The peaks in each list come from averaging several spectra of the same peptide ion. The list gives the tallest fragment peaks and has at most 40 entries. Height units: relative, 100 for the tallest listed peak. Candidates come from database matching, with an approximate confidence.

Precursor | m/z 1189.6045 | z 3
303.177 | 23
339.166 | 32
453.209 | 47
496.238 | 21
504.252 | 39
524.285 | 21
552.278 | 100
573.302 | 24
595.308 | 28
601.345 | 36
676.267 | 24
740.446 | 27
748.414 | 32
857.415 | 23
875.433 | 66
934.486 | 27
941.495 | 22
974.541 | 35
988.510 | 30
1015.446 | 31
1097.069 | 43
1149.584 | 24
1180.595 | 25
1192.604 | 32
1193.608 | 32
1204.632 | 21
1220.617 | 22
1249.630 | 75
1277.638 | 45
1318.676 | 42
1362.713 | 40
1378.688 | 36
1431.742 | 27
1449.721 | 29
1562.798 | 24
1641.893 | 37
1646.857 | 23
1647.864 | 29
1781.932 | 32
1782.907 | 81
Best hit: LSMNASEFIYGSLHLFDPIINTEFSPQGVALR
Estimated probability: 60%
What each peak is: 740.45 (y7), 974.54 (y9), 1204.63 (y11), 1318.68 (y12), 1641.89 (y15)

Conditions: organism=Escherichia coli. Dissociation method: HCD.